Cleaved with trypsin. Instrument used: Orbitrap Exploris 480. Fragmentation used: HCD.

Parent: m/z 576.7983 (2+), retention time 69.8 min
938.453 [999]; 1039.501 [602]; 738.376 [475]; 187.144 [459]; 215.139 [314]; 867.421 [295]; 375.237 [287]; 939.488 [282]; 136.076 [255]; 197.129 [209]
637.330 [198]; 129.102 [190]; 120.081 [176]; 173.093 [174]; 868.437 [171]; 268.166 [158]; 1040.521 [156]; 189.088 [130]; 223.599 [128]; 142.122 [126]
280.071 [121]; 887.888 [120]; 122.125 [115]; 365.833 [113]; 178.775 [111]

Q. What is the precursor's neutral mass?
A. The expression (m/z − 1.00728) × 2 evaluates to 1151.582 Da.

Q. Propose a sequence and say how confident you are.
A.
#1 ITAETFDLSR [99%]

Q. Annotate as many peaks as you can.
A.
120.081,Imm-F
173.093,TA internal
187.144,a2
197.129,b2-H2O
215.139,b2
268.166,b3-H2O
375.237,y3
637.330,y5
738.376,y6
867.421,y7
938.453,y8
1039.501,y9

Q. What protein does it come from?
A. Uncharacterized protein (RvY_02281-1, A0A1D1UMJ2, Ramazzottius varieornatus), residues 466 to 475.

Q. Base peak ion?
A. m/z 938.453 corresponds to y8, i.e. the last 8 residues (AETFDLSR), charge 1+.

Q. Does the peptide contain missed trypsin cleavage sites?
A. Zero.